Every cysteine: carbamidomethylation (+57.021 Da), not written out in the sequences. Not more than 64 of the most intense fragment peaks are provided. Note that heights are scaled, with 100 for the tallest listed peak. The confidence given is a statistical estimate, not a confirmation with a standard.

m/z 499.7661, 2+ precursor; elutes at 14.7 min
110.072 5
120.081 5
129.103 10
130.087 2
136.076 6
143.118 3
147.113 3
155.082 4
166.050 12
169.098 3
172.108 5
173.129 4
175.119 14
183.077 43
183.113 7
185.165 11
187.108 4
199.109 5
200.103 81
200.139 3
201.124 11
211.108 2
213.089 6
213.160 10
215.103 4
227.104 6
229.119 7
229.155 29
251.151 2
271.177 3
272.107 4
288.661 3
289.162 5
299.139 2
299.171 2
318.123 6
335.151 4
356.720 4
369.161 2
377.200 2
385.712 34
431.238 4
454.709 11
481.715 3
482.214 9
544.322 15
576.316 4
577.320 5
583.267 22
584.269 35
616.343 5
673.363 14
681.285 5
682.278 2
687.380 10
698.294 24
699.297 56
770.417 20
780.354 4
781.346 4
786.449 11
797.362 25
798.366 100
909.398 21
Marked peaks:
ion	m/z
y1 +R	175.119
y3 +QQ	431.238
y4 +L	544.322
y5 +E	673.363
y6 +P	770.417
y6(2+)	385.712
b2 +LD	229.119
y6-NH3(2+)	377.200
b2-H2O	211.108
a2	201.124
Top candidate: LDPELQQR
Certainty: very strong
PTMs: none
Precursor error: -1.6 ppm
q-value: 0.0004
Protein: Golgi apparatus protein 1 (glg1a, A0A8M1PU45)
Protein positions: 601-608
Probably mixed in: AQVDTFCR/2 at m/z 498.73, with b2 200.103, b3 299.171, y2 335.151, y4 583.267, y5 698.294, y6 797.362

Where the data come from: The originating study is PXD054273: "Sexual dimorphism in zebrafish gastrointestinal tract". The sample derives from Danio rerio. Sample conditions: material: gastrointestinal tract. The proteins were cleaved with trypsin. Acquisition details: instrument Q Exactive HF, fragmentation HCD.